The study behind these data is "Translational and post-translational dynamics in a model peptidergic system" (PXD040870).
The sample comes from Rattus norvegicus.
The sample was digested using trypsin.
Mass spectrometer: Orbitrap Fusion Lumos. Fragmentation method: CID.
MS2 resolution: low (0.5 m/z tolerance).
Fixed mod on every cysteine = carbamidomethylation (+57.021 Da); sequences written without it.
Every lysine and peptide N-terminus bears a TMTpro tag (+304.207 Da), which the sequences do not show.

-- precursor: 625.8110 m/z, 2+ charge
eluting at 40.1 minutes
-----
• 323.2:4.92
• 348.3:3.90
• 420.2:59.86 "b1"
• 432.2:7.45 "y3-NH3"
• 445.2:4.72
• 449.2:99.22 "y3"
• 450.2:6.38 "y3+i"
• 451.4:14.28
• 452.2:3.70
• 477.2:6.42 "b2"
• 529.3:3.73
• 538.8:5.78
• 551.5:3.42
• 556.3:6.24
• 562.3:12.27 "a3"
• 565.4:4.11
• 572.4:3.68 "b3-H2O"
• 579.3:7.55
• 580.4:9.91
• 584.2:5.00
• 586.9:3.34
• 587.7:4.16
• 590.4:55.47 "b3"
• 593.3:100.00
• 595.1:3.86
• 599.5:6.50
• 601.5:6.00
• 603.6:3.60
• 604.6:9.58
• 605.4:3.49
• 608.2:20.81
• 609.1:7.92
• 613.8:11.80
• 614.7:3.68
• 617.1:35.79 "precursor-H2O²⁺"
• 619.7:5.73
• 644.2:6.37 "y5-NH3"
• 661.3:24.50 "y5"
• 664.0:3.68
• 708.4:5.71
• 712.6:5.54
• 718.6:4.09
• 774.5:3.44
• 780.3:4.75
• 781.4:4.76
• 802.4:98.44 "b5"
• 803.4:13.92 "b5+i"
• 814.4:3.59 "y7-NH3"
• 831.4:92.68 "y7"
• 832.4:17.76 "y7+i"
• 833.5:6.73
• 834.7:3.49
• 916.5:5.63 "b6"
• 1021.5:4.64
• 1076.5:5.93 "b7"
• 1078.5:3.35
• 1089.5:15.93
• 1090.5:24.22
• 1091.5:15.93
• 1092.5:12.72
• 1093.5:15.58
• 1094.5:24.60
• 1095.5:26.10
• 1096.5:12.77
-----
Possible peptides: {"DGLPDNCR": "very high"}
Modifications: only the fixed ones
Share of listed intensity explained: 54%
Backbone bonds with an ion: 6 of 7
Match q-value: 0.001
Protein: Trafficking protein particle complex subunit 8 (Trappc8, F1M9W9)
Position in protein: 289-296